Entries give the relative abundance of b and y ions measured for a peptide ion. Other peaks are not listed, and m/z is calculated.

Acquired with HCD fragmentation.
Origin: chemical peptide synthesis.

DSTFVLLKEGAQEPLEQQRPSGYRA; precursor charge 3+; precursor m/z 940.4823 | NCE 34
203.07 / 70 [b2]
246.16 / 14 [y2]
304.11 / 269 [b3]
409.22 / 21 [y3]
451.18 / 531 [b4]
466.24 / 24 [y4]
467.75 / 19 [y8 2+]
531.78 / 127 [y9 2+]
550.25 / 464 [b5]
553.27 / 10 [y5]
596.30 / 44 [y10 2+]
650.33 / 249 [y6]
663.33 / 191 [b6]
701.37 / 553 [y12 2+]
765.89 / 103 [y13 2+]
776.42 / 41 [b7]
806.43 / 21 [y7]
829.92 / 155 [y14 2+]
865.43 / 142 [y15 2+]
893.95 / 902 [y16 2+]
934.49 / 32 [y8]
958.47 / 953 [y17 2+]
1022.51 / 999 [y18 2+]
1033.56 / 45 [b9]
1062.54 / 53 [y9]
1079.06 / 733 [y19 2+]
1090.58 / 12 [b10]
1135.60 / 709 [y20 2+]
1185.13 / 220 [y21 2+]
1258.67 / 60 [y22 2+]
1309.19 / 18 [y23 2+]
1401.72 / 18 [y12]

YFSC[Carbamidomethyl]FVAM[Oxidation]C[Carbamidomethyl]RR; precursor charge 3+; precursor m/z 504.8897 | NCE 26
175.12 / 16 [y1]
311.14 / 89 [b2]
404.70 / 22 [y6 2+]
478.23 / 57 [y7 2+]
558.25 / 100 [y8 2+]
601.77 / 999 [y9 2+]
675.30 / 300 [y10 2+]

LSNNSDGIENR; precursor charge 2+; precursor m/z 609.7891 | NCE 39
175.12 / 679 [y1]
201.12 / 238 [b2]
289.16 / 461 [y2]
418.20 / 350 [y3]
531.29 / 154 [y4]
588.31 / 999 [y5]
703.34 / 360 [y6]
790.37 / 470 [y7]
904.41 / 366 [y8]
1018.45 / 149 [y9]
1105.49 / 211 [y10]

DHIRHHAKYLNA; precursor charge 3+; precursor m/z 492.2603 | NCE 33
204.10 / 346 [y2]
253.09 / 228 [b2]
330.17 / 77 [b5 2+]
366.18 / 47 [b3]
398.70 / 263 [b6 2+]
408.72 / 259 [y7 2+]
434.22 / 269 [b7 2+]
477.25 / 542 [y8 2+]
480.25 / 86 [y4]
498.27 / 239 [b8 2+]
522.28 / 240 [b4]
555.30 / 143 [y9 2+]
579.80 / 447 [b9 2+]
611.84 / 434 [y10 2+]
636.34 / 999 [b10 2+]
659.34 / 413 [b5]
679.38 / 122 [y6]
680.37 / 76 [y11 2+]
693.36 / 182 [b11 2+]
796.40 / 89 [b6]
867.43 / 108 [b7]